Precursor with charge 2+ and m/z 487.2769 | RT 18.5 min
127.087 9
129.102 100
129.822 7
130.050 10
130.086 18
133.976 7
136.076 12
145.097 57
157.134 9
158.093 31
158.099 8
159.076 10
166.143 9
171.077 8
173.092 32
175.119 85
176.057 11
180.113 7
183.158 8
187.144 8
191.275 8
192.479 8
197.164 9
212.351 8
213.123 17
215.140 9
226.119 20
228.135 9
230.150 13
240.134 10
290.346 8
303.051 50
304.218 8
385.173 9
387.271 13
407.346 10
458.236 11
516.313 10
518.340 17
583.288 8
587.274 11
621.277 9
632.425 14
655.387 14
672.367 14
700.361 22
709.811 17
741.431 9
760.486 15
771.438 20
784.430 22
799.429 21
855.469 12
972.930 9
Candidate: TAEREIVR
Estimated probability: 0.98
Runners-up: none
PTMs: none | Calculated mass: 972.5352 Da | Error: +4.1 ppm | Explained intensity: 41% | Bonds covered: 5 of 7 | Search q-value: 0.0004
Interpreted peaks: 175.119 -> y1, 145.097 -> a2, 173.092 -> b2, 158.093 -> y1-NH3, 700.361 -> b6, 784.430 -> y6-NH3, 799.429 -> b7, 771.438 -> a7, 655.387 -> y5-NH3, 672.367 -> a6, 387.271 -> y3, 855.469 -> y7-NH3, 458.236 -> b4, 587.274 -> b5, 516.313 -> y4

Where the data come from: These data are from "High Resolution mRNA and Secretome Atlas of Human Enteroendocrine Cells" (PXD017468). Sample source (organism): Homo sapiens. Recorded for this sample: material: organoid conditioned medium; treatment: forskolin; dose: 10 µM; time: 24 h secretion after 5 days differentiation; extract: 10 kDa filtrate, endogenous peptides. The proteins had been digested by trypsin. Mass spectrometer Q Exactive HF, fragmentation HCD.